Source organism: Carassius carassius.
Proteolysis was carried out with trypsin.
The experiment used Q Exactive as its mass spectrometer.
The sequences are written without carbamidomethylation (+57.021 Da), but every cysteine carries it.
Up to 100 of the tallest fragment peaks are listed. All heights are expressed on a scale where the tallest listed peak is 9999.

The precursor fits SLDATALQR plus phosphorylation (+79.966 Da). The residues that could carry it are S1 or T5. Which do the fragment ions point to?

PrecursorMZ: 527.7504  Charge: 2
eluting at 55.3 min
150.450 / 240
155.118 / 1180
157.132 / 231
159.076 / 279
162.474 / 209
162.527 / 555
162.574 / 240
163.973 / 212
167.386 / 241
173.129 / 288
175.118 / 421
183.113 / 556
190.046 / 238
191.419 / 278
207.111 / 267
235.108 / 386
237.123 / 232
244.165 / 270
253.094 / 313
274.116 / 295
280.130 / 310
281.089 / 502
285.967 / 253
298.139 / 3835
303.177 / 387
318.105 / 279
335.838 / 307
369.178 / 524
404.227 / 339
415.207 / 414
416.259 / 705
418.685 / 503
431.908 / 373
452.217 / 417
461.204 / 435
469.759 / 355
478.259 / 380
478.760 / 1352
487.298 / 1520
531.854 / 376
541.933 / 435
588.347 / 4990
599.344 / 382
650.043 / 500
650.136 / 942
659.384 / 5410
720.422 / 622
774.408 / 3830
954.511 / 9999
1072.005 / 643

With the modification at S1, the peptide reads S[+79.9663]LDATALQR. S1 accounts for y5 at 588.347, y6 at 659.384 and y7 at 774.408, which T5 cannot do.

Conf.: confident
Peak annotations: 175.118 = y1, 303.177 = y2, 416.259 = y3, 487.298 = y4, 588.347 = y5, 659.384 = y6, 774.408 = y7, 281.089 = b2, 183.113 = b2-H3PO4, 298.139 = b3-H3PO4, 369.178 = b4-H3PO4, 253.094 = a2, 478.760 = parent-H3PO4++